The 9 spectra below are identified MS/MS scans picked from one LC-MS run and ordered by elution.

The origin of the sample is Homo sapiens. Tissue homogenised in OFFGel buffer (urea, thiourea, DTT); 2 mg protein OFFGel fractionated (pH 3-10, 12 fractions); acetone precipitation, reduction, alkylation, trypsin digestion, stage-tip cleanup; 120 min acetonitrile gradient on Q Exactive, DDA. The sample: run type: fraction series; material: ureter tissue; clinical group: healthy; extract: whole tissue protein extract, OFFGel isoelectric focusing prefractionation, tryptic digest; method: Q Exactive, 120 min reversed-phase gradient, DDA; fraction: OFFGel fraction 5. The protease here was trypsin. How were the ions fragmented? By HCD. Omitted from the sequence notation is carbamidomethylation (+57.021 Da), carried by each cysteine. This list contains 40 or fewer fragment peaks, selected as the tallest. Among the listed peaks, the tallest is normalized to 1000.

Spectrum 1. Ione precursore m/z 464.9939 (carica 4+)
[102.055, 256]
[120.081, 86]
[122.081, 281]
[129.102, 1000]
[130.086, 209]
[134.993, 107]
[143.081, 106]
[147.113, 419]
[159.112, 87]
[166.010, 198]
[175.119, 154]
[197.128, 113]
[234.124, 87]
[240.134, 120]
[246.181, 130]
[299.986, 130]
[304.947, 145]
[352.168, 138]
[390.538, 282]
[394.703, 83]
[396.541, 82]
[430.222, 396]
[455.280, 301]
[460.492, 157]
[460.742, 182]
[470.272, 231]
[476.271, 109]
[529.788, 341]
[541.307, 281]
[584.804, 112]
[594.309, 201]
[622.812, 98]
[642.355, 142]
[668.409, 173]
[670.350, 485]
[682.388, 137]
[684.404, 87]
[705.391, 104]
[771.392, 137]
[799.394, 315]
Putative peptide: ARIEAEEKAAAQERER
Confidence: fairly confident, 90%
Competing matches: none
Annotation: immonium E 102.055, y1 175.119, y6^2 394.703, y10^3 396.541, y7^2 430.222, precursor-H2O^4 460.492, precursor-NH3^4 460.742, b4 470.272, y9^2 529.788, b5 541.307, y10^2 594.309, a6 642.355, b6 670.350, b7 799.394

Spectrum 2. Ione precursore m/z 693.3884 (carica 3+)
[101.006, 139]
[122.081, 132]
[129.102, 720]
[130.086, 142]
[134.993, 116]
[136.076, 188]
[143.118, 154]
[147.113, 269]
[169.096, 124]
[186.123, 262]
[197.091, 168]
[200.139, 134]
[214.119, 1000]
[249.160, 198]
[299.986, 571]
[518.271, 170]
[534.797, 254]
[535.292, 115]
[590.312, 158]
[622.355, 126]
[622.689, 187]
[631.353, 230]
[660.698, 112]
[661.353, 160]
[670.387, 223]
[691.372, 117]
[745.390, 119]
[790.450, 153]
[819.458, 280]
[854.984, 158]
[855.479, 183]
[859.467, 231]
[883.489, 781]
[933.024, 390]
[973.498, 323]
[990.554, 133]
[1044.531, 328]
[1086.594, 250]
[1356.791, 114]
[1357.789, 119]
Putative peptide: VNVGAGSHPNKVKVYGPGVAK
Confidence: fairly confident, 90%
Competing matches: none
Annotation: y1-H2O 129.102, y1-NH3 130.086, immonium Y 136.076, y1 147.113, a2 186.123, b2-NH3 197.091, y2-H2O 200.139, b2 214.119, y19^3 622.355, y19^3 13C 622.689, y13-NH3^2 670.387, y7 691.372, y8 790.450, y16^2 819.458, y17^2 854.984, y17^2 13C 855.479, y18^2 883.489, y19^2 933.024, b11-NH3 1044.531, y13 1356.791, y13 13C 1357.789

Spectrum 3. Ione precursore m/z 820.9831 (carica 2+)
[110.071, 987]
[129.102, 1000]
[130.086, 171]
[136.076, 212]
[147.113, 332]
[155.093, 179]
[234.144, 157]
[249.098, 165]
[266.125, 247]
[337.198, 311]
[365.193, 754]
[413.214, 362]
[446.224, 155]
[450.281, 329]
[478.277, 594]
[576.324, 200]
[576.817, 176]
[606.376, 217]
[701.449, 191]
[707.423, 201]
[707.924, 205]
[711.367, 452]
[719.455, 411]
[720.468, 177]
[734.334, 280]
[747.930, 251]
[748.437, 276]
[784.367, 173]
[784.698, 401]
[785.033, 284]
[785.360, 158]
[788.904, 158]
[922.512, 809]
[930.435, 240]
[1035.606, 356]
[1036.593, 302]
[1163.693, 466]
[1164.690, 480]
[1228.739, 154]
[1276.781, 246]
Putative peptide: AGVHIKLPNLGKHEK
Confidence: confident, 99%
Competing matches: none
Annotation: immonium H 110.071, y1-H2O 129.102, y1-NH3 130.086, y1 147.113, a4 337.198, b4 365.193, y3 413.214, a5 450.281, b5 478.277, b6 606.376, b7-H2O 701.449, y12^2 707.423, y12^2 13C 707.924, b7 719.455, b14^2 747.930, y13-NH3^2 748.437, y8 922.512, y9 1035.606, y10 1163.693, y10 13C 1164.690, b12 1228.739, y11 1276.781

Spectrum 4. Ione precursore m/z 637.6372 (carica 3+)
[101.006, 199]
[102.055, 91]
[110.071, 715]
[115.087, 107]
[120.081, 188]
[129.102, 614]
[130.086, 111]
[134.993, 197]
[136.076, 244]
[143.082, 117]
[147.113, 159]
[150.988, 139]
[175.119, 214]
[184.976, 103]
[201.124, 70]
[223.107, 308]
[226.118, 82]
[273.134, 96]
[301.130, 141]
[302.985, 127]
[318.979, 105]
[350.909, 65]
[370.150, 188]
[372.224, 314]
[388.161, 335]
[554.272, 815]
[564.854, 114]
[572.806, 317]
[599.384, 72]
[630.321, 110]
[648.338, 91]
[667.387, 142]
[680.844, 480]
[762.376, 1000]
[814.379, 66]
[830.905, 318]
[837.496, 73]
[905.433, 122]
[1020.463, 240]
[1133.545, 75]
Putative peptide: SYHYTDSLLQRENER
Confidence: fairly confident, 90%
Competing matches: none
Annotation: immonium E 102.055, immonium H 110.071, immonium Y 136.076, y1 175.119, SL internal 201.124, a2 223.107, YH-CO internal 273.134, YH internal 301.130, b3-H2O 370.150, b3 388.161, y13^3 554.272, y9^2 572.806, y10^2 630.321, y11^2 680.844, y12^2 762.376, y6-NH3 814.379, y13^2 830.905

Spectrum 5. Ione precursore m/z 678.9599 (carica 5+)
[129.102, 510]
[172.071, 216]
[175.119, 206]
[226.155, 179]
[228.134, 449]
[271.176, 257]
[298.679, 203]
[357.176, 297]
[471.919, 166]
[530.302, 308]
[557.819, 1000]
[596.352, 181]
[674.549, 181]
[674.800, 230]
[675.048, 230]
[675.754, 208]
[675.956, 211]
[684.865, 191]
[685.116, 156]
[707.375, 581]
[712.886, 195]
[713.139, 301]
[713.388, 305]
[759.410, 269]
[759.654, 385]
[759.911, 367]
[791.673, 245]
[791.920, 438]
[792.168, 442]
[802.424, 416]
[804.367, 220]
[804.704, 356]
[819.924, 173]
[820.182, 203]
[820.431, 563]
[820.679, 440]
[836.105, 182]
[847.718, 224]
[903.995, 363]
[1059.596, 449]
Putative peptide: INEWLTKTPDGNKSPAPKPSDLRPGDVSSKR
Confidence: fairly confident, 90%
Competing matches: none
Annotation: y1 175.119, b2 228.134, b3 357.176, y13^3 471.919, y10^2 557.819, y13^2 707.375, y23^3 802.424, y24^3 836.105, y17^2 903.995

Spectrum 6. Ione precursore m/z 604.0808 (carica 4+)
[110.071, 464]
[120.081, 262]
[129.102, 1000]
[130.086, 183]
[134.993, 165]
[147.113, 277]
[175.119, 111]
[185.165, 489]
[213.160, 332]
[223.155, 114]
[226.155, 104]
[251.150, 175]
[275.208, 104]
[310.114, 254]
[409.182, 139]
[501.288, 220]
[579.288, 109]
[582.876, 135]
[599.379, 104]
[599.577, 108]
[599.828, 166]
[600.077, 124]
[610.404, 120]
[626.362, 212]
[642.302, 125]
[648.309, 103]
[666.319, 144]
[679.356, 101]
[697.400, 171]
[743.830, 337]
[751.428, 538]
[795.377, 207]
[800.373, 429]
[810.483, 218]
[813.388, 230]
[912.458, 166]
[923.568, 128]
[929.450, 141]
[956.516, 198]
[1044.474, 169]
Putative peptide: N(+0.98)GHVGISFVPKETGEHLVHVKK
Confidence: fairly confident, 90%
Competing matches: none
Annotation: immonium H 110.071, immonium F 120.081, y1-H2O 129.102, y1-NH3 130.086, y1 147.113, LV-CO internal 185.165, LV internal 213.160, HL-CO internal 223.155, PK internal 226.155, HL internal 251.150, y2 275.208, b3 310.114, b4 409.182, y13^3 501.288, b6 579.288, precursor-H2O^4 599.577, precursor-NH3^4 599.828, precursor-NH3^4 13C 600.077, y5 610.404, b7-H2O 648.309, b7 666.319, y13^2 751.428, b8-H2O 795.377, b8 813.388, b9 912.458

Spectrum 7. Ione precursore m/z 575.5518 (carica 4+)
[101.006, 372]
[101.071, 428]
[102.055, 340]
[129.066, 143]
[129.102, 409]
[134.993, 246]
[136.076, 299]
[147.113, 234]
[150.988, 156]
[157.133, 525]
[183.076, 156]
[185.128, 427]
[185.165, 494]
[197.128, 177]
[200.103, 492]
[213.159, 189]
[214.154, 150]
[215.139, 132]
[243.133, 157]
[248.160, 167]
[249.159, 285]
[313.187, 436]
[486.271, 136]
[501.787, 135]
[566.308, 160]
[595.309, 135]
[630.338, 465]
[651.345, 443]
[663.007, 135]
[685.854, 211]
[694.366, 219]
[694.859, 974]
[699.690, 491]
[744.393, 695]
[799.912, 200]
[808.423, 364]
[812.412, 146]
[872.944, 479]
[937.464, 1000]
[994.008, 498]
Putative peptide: IAQLEEQVEQEAREKQAATK
Confidence: confident, 99%
Competing matches: none
Annotation: immonium Q 101.071, immonium E 102.055, y1-H2O 129.102, y1 147.113, a2 157.133, b2 185.128, AQ internal 200.103, LE-CO internal 215.139, LE internal 243.133, y2 248.160, b3 313.187, y9^2 501.787, y10^2 566.308, y11^2 630.338, y17^3 663.007, y12-H2O^2 685.854, y12^2 694.859, y13^2 744.393, y14-NH3^2 799.912, y14^2 808.423, b7 812.412, y15^2 872.944, y16^2 937.464, y17^2 994.008

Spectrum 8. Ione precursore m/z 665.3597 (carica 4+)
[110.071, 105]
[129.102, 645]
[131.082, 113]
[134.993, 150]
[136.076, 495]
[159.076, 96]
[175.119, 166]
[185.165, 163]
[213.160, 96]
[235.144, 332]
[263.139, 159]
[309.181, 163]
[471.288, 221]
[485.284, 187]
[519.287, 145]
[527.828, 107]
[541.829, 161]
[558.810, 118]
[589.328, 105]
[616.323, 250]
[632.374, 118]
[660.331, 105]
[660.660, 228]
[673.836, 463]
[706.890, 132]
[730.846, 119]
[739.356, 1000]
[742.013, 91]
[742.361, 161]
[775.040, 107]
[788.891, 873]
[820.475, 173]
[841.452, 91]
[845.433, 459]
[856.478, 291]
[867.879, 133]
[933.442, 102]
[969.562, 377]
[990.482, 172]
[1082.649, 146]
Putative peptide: IKKLEDEILVMDDQNNKLSKER
Confidence: fairly confident, 90%
Competing matches: none
Annotation: y1 175.119, LV-CO internal 185.165, LV internal 213.160, b8^2 485.284, y4 519.287, b9^2 541.829, y9^2 558.810, y10^2 616.323, y5 632.374, y11^2 673.836, y12-NH3^2 730.846, y12^2 739.356, y13^2 788.891, y14^2 845.433, b7 856.478, b8 969.562, b9 1082.649

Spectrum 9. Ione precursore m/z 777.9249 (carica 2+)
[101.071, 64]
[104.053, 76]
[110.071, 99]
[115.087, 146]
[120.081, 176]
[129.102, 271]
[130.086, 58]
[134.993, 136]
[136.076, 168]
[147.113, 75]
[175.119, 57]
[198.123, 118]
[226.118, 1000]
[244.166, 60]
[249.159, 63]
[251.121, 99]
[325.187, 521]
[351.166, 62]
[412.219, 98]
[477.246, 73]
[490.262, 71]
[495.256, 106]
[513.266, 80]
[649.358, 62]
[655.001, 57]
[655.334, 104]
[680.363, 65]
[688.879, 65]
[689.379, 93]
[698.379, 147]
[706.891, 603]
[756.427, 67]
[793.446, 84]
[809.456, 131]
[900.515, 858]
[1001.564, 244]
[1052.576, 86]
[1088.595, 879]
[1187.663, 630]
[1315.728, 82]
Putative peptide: (+43.01)-VPQVSTPTLVEVSR
Confidence: confident, 99%
Competing matches: none
Annotation: immonium Q 101.071, a1 115.087, y1 175.119, PQ-CO internal 198.123, PQ internal 226.118, PQV internal 325.187, b3-NH3 351.166, PQVS internal 412.219, y4 490.262, PQVST internal 513.266, y12-H2O^2 649.358, y13-NH3^2 698.379, y13^2 706.891, y8 900.515, y9 1001.564, y10 1088.595, y11 1187.663, y12 1315.728